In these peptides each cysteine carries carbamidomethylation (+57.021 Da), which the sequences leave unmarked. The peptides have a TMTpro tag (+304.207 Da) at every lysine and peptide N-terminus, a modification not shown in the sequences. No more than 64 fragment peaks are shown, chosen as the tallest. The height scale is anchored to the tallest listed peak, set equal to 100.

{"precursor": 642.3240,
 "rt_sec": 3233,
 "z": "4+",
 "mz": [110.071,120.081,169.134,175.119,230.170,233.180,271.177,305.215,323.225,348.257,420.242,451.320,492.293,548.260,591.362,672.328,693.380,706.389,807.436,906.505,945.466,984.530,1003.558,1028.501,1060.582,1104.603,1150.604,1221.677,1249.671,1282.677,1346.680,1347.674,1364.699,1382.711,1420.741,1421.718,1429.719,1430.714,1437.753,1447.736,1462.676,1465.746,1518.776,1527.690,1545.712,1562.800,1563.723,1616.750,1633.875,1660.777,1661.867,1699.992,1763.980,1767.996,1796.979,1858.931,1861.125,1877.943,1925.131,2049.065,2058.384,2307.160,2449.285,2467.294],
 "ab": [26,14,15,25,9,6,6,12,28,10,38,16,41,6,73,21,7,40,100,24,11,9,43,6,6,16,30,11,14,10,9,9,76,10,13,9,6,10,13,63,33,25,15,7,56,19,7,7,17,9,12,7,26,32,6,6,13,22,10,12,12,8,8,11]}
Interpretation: DHDRRPS(ph)VDTPVTDVGFLR
Confidence: 95%
Mods: phosphorylation on S7
Molecular formula: C101[13C]7H174N31[15N]2O37P
Theoretical neutral mass: 2565.2662 Da
Protein match: Brain-enriched guanylate kinase-associated protein (Begain, O88881)
Protein's organism: Rattus norvegicus
Neutral mass: 2565.267 Da
Residues the ladder does not order: H2-D3, P6-D9, G16-L18
Matched peaks: [(175.119, "y1+"), (492.293, "y4+"), (591.362, "y5+"), (706.389, "y6+"), (807.436, "y7+"), (906.505, "y8+"), (1003.558, "y9+"), (1104.603, "y10+"), (420.242, "b1+"), (672.328, "b3+"), (984.530, "b5+"), (1462.676, "b9+"), (1563.723, "b10+"), (1660.777, "b11+"), (271.177, "y2-NH3+"), (1796.979, "y16-H3PO4+"), (2049.065, "y18-H3PO4+"), (1150.604, "b7-H3PO4+"), (1249.671, "b8-H3PO4+"), (1364.699, "b9-H3PO4+"), (1465.746, "b10-H3PO4+"), (1545.712, "b10-H2O+"), (1562.800, "b11-H3PO4+"), (1661.867, "b12-H3PO4+"), (1877.943, "b14-H3PO4+"), (110.071, "H immonium"), (120.081, "F immonium"), (305.215, "intact tag")]

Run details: Sampled organism(s): Rattus norvegicus. Recorded for this sample: material: hippocampus; time: aged (70 weeks old at start); tmt mix: ethanol gavage and water gavage rats; fraction: 12. Digested with trypsin. The instrument in this experiment was Q Exactive HF.